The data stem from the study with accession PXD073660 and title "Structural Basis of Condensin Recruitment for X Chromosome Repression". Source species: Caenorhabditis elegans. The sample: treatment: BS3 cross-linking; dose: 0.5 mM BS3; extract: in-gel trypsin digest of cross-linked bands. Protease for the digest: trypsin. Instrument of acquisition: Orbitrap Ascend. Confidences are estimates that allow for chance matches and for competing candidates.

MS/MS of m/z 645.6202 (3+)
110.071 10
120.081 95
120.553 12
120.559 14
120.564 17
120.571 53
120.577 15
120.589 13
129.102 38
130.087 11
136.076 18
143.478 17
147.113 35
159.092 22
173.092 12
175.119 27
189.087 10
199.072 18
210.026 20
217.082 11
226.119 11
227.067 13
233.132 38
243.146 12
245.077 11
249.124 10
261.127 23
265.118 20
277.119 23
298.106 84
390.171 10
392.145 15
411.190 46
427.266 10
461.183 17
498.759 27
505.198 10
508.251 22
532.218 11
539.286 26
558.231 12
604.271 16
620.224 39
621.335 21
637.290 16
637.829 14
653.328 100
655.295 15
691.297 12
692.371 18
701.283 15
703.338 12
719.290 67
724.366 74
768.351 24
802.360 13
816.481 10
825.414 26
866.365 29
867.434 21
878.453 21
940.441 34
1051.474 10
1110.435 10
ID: M(ox)LEDDVFEDTANKIC(triox)K
Probability: 0.90
Close rivals: none close
Intensity explained: 65%; Bonds covered: 14 of 15; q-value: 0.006; From protein: Chromosome condensation protein dpy-27 (dpy-27, P48996); Measured neutral mass: 1933.839 Da
Assigned peaks: y(1) = 147.113, y(2) = 298.106, y(3) = 411.190, y(4) = 539.286, y(5) = 653.328, y(6) = 724.366, y(7) = 825.414, y(8) = 940.441, b(2) = 261.127, b(3) = 390.171, b(4) = 505.198, b(5) = 620.224, b(6) = 719.290, b(7) = 866.365, b(9) = 1110.435, y(1)-H2O = 129.102, y(1)-NH3 = 130.087, y(9)-H2O = 1051.474, b(6)-CH4SO = 655.295, b(6)-H2O = 701.283, b(7)-CH4SO = 802.360, a(2) = 233.132, a(6) = 691.297, internal-TA = 173.092, internal-DT-CO = 189.087, internal-DT-H2O = 199.072, internal-DT = 217.082, internal-ED-H2O = 227.067, internal-NK = 243.146, internal-ED = 245.077, internal-FE-CO = 249.124, internal-FE = 277.119, internal-FED = 392.145, internal-ANKI = 427.266, Imm-F = 120.081